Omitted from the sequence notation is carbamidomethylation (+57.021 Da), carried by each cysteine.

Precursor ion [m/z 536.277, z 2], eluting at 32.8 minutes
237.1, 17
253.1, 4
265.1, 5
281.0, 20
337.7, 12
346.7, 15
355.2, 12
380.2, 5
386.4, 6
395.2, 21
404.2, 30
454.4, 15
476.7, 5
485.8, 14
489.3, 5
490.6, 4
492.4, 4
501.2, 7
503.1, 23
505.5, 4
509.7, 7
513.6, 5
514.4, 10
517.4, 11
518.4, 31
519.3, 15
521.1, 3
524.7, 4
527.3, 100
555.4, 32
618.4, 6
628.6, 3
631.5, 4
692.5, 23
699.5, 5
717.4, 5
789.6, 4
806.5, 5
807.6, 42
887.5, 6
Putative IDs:
1) TYDHTVGIR[+10.0083] 99%
Theoretical neutral mass: 1070.5384 Da; Backbone bonds with an ion: 7 of 8; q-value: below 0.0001; Source protein: GMP synthase [glutamine-hydrolyzing] (guaA, A6QE71); Location: 453-461; Organism: Staphylococcus aureus; Measured neutral mass: 1070.539 Da
Peak annotations: 355.2 -> y3, 454.4 -> y4, 555.4 -> y5, 692.5 -> y6, 346.7 -> y6++, 807.6 -> y7, 404.2 -> y7++, 485.8 -> y8++, 265.1 -> b2, 380.2 -> b3, 517.4 -> b4, 618.4 -> b5, 717.4 -> b6, 887.5 -> b8, 789.6 -> y7-H2O, 699.5 -> b6-H2O, 237.1 -> a2, 489.3 -> a4, 527.3 -> precursor-H2O++

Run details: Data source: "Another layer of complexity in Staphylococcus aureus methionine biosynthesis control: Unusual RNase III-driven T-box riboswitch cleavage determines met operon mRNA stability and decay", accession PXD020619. The analysed material came from Staphylococcus aureus subsp. aureus str. Newman. The protease used was trypsin. Fragmentation: CID. Fragments were measured at unit resolution, so match them within 0.5 m/z.